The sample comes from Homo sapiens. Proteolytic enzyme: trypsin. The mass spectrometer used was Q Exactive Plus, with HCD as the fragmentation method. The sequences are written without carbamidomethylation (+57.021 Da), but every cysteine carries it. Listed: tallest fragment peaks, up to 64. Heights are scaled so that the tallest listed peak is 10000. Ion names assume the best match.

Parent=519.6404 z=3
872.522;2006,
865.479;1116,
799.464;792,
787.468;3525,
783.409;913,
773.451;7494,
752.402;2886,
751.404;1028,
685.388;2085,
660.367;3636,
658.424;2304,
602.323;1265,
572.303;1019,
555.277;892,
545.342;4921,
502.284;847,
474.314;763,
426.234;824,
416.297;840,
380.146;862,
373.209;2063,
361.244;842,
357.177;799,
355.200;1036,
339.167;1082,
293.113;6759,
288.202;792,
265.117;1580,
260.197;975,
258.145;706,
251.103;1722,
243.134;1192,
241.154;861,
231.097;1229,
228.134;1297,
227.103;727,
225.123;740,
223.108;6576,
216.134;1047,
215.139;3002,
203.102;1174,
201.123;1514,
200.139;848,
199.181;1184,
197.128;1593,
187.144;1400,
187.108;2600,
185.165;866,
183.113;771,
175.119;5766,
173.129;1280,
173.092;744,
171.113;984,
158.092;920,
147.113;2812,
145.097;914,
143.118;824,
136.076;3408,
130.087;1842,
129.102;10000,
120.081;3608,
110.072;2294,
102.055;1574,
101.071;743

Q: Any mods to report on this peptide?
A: No, nothing to report.

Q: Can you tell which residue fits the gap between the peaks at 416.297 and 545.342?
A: The peaks are 129.045 apart, matching glutamate (E) with residue mass 129.043.

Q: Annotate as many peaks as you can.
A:
y1 +R: 175.12
y3 +IK: 416.30
y4 +E: 545.34
y5 +D: 660.37
y6 +L: 773.45
y7 +V: 872.52
b2 +SK: 216.13
b3^2 +E: 173.09
b5 +LN: 572.30
b6 +L: 685.39
y1-17: 158.09
y3-17^2: 200.14
b5-17: 555.28
internal ELN-18: 339.17
internal ELN: 357.18
E immonium: 102.06

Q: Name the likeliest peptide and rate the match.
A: SKELNLVLDEIKR (secure, 98%)

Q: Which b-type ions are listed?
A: b2, b3, b5 and b6.